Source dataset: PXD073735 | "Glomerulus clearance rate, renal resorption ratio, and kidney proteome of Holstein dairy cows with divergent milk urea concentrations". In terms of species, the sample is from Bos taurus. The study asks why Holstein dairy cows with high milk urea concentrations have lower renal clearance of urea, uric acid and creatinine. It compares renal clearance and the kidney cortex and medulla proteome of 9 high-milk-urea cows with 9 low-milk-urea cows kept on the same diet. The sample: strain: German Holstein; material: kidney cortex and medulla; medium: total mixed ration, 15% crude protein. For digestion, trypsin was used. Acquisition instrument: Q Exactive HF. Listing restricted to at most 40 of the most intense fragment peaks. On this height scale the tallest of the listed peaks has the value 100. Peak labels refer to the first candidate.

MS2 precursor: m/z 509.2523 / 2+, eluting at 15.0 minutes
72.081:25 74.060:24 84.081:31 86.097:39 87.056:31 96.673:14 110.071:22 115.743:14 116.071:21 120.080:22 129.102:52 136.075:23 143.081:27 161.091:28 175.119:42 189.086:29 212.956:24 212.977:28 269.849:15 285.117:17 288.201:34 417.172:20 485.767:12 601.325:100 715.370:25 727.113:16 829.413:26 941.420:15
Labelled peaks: {"175.119": "y1", "288.201": "y2", "601.325": "y5", "715.370": "y6", "829.413": "y7", "189.086": "b2", "417.172": "b4", "285.117": "b3-H2O", "161.091": "a2", "74.060": "imm. T", "86.097": "imm. L/I", "87.056": "imm. N"}
First choice: STNNPSELR
Estimated probability: 99%
Modified residues: none
Calculated mass: 1016.4887 Da
Explained intensity: 53%
Bonds covered: 5 of 8
From protein: COP9 signalosome complex subunit 3 (COPS3, A6H7B5)
Location: 268-276
Species: Bos taurus
Order taken from the database: S1-T2, P5-E7